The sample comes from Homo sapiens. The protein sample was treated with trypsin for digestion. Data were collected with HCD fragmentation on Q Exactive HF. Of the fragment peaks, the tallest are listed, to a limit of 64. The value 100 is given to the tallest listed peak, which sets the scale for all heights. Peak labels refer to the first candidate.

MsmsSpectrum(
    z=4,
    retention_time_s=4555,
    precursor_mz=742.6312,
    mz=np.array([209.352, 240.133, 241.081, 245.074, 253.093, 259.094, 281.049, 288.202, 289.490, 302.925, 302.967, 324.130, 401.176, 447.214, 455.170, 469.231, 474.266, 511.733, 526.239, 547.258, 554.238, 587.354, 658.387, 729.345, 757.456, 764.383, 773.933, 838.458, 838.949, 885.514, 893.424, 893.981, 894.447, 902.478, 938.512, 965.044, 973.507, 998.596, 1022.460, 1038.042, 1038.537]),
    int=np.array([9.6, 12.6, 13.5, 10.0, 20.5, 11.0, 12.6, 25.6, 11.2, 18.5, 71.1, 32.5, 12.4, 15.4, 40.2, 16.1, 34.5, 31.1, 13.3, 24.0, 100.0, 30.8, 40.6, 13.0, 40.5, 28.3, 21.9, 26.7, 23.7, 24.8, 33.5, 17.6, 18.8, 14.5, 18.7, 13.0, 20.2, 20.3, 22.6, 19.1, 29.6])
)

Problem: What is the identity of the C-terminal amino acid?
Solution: R, arginine.

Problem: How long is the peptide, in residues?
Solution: 26 residues in total.

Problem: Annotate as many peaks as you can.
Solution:
y2	288.202
y4	474.266
y5	587.354
y6	658.387
y7	757.456
y8	885.514
y9	998.596
y13^2+	773.933
y14^2+	838.458
y15^2+	902.478
y18^2+	1038.042
b2	253.093
b3	324.130
b4	455.170
b5	554.238
b7	764.383
b8	893.424
b8^2+	447.214
b9	1022.460
b9^2+	511.733
b10^2+	547.258
internal EE-H2O	241.081
internal EE	259.094
internal PLEE	469.231
y18^2+ M+1	1038.537

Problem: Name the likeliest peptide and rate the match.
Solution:
#1 DHAMVPLEEAAQEYQEKLQVALGELR (near certain, 99%)

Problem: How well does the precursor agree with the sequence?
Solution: We calculate m/z 742.6275, so the error is +5.0 ppm.

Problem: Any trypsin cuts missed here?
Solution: Yes, 1: after K17.